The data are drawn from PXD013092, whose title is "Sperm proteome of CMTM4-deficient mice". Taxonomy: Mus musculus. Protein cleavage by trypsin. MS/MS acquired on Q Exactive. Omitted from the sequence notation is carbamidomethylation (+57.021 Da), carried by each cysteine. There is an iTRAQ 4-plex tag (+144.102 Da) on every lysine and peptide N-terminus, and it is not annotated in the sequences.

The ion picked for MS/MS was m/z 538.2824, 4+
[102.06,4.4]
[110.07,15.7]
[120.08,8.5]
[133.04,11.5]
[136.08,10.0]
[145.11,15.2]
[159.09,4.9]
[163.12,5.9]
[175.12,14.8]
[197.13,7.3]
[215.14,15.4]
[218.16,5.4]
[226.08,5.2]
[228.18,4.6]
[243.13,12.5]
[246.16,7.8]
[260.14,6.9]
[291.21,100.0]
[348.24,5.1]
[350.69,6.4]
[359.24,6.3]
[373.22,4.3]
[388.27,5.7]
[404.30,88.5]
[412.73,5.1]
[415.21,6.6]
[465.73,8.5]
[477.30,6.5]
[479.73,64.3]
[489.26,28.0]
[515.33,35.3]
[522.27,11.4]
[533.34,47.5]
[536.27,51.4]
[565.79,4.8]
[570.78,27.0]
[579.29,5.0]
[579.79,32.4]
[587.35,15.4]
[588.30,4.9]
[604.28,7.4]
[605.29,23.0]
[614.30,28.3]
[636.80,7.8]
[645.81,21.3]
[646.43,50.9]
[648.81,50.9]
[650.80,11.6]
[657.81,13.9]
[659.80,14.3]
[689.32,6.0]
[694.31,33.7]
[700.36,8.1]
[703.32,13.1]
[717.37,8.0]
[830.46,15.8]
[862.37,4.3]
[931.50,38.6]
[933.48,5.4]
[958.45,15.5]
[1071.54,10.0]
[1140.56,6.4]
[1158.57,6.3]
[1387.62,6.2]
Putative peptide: HFRDEELSCSVLELK
ID confidence: confident
Molecular formula: C88[13C]6H152N24[15N]2O29S; Monoisotopic mass: 2149.1081 Da; Backbone bonds with an ion: 11 of 14; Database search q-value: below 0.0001; Measured neutral mass: 2149.100 Da
Interpreted peaks:
| m/z | ion |
|---|---|
| 102.06 | imm(E) |
| 110.07 | imm(H) |
| 120.08 | imm(F) |
| 133.04 | imm(C(cam)) |
| 145.11 | tag ion |
| 215.14 | internal EL-CO |
| 243.13 | internal EL |
| 291.21 | y1 |
| 350.69 | b4++ |
| 404.30 | y2 |
| 415.21 | b5++ |
| 479.73 | b6++ |
| 515.33 | y3-H2O |
| 533.34 | y3 |
| 536.27 | b7++ |
| 570.78 | b8-H2O++ |
| 579.79 | b8++ |
| 646.43 | y4 |
| 650.80 | b9-H2O++ |
| 659.80 | b9++ |
| 694.31 | b10-H2O++ |
| 700.36 | b4 |
| 703.32 | b10++ |
| 717.37 | y11-NH3++ |
| 958.45 | b6 |
| 1071.54 | b7 |
| 1140.56 | b8-H2O |
| 1158.57 | b8 |
| 1387.62 | b10-H2O |